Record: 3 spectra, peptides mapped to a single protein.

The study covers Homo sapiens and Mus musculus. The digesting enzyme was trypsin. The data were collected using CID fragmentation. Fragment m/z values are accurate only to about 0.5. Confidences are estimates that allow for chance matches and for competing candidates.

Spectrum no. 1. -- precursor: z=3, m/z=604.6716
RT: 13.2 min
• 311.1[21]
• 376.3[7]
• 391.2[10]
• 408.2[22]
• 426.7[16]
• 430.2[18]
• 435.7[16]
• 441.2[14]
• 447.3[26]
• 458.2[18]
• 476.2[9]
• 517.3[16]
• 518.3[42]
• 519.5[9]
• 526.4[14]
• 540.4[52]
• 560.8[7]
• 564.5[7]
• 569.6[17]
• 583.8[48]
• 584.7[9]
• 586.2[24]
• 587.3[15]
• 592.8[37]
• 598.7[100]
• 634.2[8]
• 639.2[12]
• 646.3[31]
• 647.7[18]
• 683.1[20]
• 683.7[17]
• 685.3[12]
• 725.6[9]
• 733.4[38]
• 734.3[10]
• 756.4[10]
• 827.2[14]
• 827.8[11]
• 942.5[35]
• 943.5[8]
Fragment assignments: y2 +K[TMT6plex]A at 447.3, y3 +A at 518.3, y4 +Q at 646.3, y5 +S at 733.4, y6 2+ +H at 435.7, y9 2+ +AGE at 564.5, b3 +[TMT6plex]-DQL at 586.2, b4 +V at 685.3, b5 +A at 756.4, b7 +GE at 942.5, b8 2+ +H at 540.4, b9 2+ +S at 583.8, b10 2+ +Q at 647.7, y6-H2O 2+ at 426.7, precursor-H2O 3+ at 598.7, y3 isotope at 519.5, b7 isotope at 943.5
Call: [TMT6plex]-DQLVAGEHSQAK[TMT6plex]A
Assignment confidence: confident, 99%

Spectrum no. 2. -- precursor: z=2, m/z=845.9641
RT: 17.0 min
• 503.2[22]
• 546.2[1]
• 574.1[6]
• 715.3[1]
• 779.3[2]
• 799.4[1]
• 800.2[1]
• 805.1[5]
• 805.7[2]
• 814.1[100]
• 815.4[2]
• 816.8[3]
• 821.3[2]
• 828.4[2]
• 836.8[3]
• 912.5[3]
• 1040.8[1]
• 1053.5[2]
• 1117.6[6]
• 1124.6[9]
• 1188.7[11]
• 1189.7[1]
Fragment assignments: y7 at 1117.6, y8 +A at 1188.7, b3 +[TMT6plex]-SAD at 503.2, b4 +A at 574.1, b6 +PQ at 799.4, b7 +I at 912.5, precursor-H2O 2+ at 836.8, y8 isotope at 1189.7
Call: [TMT6plex]-SADAPQIQQM[Oxidation]K[TMT6plex]
Assignment confidence: confident, 99%

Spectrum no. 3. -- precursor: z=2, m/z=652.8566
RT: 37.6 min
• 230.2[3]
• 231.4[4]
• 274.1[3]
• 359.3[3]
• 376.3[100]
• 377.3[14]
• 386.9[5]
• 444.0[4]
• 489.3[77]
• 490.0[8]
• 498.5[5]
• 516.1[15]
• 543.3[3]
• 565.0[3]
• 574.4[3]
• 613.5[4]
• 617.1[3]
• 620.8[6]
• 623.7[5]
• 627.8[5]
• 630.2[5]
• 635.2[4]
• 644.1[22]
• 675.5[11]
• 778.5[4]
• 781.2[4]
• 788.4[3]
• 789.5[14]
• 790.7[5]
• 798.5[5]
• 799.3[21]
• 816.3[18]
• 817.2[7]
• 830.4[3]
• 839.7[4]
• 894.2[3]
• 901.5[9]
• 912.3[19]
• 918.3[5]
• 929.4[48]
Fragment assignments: y1 +K[TMT6plex] at 376.3, y2 +I at 489.3, y3 +W at 675.5, y4 +N at 789.5, b3 +ASD at 274.1, b5 +LE at 516.1, b6 +N at 630.2, b7 +W at 816.3, b8 +I at 929.4, b7-NH3 at 799.3, b8-NH3 at 912.3, a7 at 788.4, y5-NH3 or a8 at 901.5, precursor-H2O 2+ at 644.1, y1 isotope at 377.3, y4 isotope at 790.7, b7 isotope at 817.2
Call: ASDLENWIK[TMT6plex]
Assignment confidence: confident, 99%

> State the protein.
Spectrin alpha chain, erythrocytic 1 (Spta1, P08032, Mus musculus).